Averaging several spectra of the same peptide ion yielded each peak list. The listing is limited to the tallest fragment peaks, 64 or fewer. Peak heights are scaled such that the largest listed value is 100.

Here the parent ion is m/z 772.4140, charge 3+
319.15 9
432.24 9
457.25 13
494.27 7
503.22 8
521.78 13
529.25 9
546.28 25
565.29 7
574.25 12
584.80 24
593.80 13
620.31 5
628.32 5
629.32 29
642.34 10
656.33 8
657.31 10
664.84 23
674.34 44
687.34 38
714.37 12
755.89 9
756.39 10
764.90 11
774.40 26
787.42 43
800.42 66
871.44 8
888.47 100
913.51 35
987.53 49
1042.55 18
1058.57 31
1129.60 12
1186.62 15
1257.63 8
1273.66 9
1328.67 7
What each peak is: 319.15 y3, 432.24 y4, 457.25 b8^2, 494.27 y9^2, 503.22 b4, 521.78 b9^2, 529.25 y5-NH3, 546.28 y5, 565.29 b10^2, 574.25 b5, 584.80 b11-H2O^2, 593.80 b11^2, 620.31 b12-H2O^2, 628.32 y13-H2O^2, 629.32 b12^2, 656.33 y6-H2O, 657.31 y6-NH3, 664.84 b13^2, 674.34 y6, 687.34 b6, 714.37 b14^2, 755.89 b15-H2O^2, 756.39 b15-H2O^2 13C, 764.90 b15^2, 787.42 y7, 800.42 b7, 871.44 y8-NH3, 888.47 y8, 913.51 b8, 987.53 y9, 1042.55 b9, 1058.57 y10, 1257.63 b12, 1273.66 y13, 1328.67 b13
Peptide candidates: {"KDC[Carbamidomethyl]VALLLESGAAVTLQNLDGK": "firm"}
Elemental formula: C99H171N27O34S
Backbone bonds with an ion: 16 of 21
Residues whose order the peaks leave open: K1-V4, D20-K22

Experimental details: The analysed material came from Zea mays. For these spectra the fragmentation method was CID.